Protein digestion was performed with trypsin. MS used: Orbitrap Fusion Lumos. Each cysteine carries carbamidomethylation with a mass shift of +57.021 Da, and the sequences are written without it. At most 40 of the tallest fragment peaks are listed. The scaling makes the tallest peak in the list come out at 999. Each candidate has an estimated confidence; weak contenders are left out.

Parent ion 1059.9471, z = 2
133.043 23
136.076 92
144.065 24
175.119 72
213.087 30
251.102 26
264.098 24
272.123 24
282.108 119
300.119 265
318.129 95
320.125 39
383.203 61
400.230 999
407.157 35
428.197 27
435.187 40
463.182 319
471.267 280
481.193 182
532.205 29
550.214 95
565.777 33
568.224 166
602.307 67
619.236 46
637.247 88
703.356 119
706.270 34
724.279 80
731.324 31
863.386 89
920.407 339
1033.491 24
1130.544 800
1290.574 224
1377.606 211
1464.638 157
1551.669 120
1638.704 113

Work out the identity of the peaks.
ion	m/z
immonium C(cam)	133.043
immonium Y	136.076
b1	144.065
y1	175.119
b2-H2O	213.087
int(SY)	251.102
b3-H2O	300.119
b3	318.129
y4-NH3	383.203
y4	400.230
int(CPLG)	428.197
b4-H2O	463.182
y5	471.267
b4	481.193
b5-H2O	550.214
y11^2	565.777
b5	568.224
y6	602.307
b6-H2O	637.247
y7	703.356
b7-H2O	724.279
y8	863.386
y9	920.407
y10	1033.491
y11	1130.544
y12	1290.574
y13	1377.606
y14	1464.638
y15	1551.669
y16	1638.704

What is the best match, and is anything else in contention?
(+42.01)-TSSYSSSSCPLGCTMAPGAR
How sure: 0.99

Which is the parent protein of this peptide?
Keratin, type I cuticular Ha8 (KRT38, O76015), residues 2 to 21.

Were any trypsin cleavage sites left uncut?
There are none.

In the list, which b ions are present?
b1, b3, b4 and b5.

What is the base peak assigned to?
For m/z 400.230, the assignment is y4: the last 4 residues (PGAR), charge 1+.